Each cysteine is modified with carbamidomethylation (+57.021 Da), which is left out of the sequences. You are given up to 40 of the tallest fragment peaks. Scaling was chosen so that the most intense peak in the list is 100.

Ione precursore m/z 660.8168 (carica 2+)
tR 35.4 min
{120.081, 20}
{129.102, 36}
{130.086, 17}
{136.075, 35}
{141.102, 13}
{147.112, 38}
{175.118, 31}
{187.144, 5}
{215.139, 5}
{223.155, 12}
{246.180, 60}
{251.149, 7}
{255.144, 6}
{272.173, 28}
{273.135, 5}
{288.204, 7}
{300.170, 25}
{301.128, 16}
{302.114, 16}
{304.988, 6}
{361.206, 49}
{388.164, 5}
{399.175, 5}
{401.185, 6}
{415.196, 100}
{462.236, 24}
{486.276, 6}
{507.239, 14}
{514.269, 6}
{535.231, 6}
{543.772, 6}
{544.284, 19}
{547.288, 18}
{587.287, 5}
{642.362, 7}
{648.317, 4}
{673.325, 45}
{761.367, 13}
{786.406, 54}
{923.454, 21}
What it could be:
1. FSYHLEGSQPR (very strong, 99%)
Chemical formula: C59H85N17O18
Calculated monoisotopic mass: 1319.6258 Da
Precursor mass error: -5.1 ppm
Bond coverage: 8 of 10
From protein: FYVE, RhoGEF and PH domain-containing protein 1 (Fgd1, P52734)
Protein positions: 91-101
Organism: Mus musculus
Precursor neutral mass: 1319.619 Da
Identified fragments: 786.406: y7+, 673.325: y6+, 136.075: imm(Y), 175.118: y1+, 272.173: y2+, 462.236: y8++, 923.454: y8+, 120.081: imm(F), 544.284: y5+, 507.239: a4+, 535.231: b4+, 255.144: y2-NH3+, 543.772: y9++, 388.164: internal SYH, 587.287: y10++, 648.317: b5+

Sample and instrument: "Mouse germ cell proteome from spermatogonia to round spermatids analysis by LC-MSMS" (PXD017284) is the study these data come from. Derived from Mus musculus. Experimental condition: material: male germ cells; fraction: fraction 2. Digestion protease: trypsin. The instrument in this experiment was Q Exactive HF; ions were fragmented by HCD.